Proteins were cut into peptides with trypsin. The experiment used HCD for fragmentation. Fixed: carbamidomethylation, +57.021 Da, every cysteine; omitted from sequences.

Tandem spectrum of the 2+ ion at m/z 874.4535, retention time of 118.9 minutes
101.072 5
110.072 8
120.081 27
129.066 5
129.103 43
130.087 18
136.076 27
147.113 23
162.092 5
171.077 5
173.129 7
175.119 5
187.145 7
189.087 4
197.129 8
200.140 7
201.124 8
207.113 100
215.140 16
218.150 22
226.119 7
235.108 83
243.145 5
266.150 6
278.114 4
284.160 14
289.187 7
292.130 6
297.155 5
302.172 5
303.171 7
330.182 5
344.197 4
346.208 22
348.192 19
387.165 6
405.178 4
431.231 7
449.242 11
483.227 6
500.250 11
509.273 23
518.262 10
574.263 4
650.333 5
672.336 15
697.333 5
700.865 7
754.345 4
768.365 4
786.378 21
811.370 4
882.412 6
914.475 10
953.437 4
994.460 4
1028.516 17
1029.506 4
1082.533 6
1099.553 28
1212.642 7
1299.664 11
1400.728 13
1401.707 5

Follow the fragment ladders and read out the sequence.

The precursor at m/z 874.4535 with charge 2+ has a neutral mass of 1746.892 Da.

The y series is read from the C-terminus and starts from water plus a proton (19.018):
y1 147.113: +128.095 = K
y2 218.150: +71.037 = A
y3 289.187: +71.037 = A
y4 346.208: +57.021 = G
y5 509.273: +163.065 = Y
y6 672.336: +163.063 = Y
y7 786.378: +114.042 = N
y8 914.475: +128.097 = K
y9 1028.516: +114.041 = N
y10 1099.553: +71.037 = A
y11 1212.642: +113.089 = L/I
y12 1299.664: +87.022 = S
y13 1400.728: +101.064 = T
Step from the last y ion to MH+: 347.17 = residues not identified by this step

b-ion ladder, read starting at the N-terminus, from a single proton (1.007):
b2 235.108: +234.101 = possibly A + Y, or F + S, or H + P (order not shown)
b3 348.192: +113.084 = L/I
b4 449.242: +101.050 = T

Putting the steps together: [234.101]LTSLANKNYYGAAK. This is not a full sequence. Leu and Ile weigh the same, so both are written L.

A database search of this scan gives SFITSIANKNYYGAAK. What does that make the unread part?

SF weighs 234.100, for the gap of 234.101.
Total: 1746.894 Da calculated, 1746.892 Da from the precursor.

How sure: confident
Ion assignments: 101.072 (GA-CO internal), 120.081 (F immonium), 129.066 (GA internal), 129.103 (y1-H2O), 130.087 (y1-NH3), 136.076 (Y immonium), 147.113 (y1), 171.077 (TS-H2O internal), 187.145 (IT-CO internal), 189.087 (TS internal), 197.129 (IT-H2O internal), 200.140 (y2-H2O), 201.124 (y2-NH3), 207.113 (a2), 215.140 (IT internal), 218.150 (y2), 235.108 (b2), 243.145 (NK internal), 278.114 (NY internal), 284.160 (ITS-H2O internal), 289.187 (y3), 292.130 (YGA internal), 302.172 (ITS internal), 330.182 (b3-H2O), 346.208 (y4), 348.192 (b3), 431.231 (b4-H2O), 449.242 (b4), 509.273 (y5), 518.262 (b5-H2O), 650.333 (y12^2), 672.336 (y6), 700.865 (y13^2), 786.378 (y7), 914.475 (y8), 1028.516 (y9), 1082.533 (y10-NH3), 1099.553 (y10), 1212.642 (y11), 1299.664 (y12), 1400.728 (y13)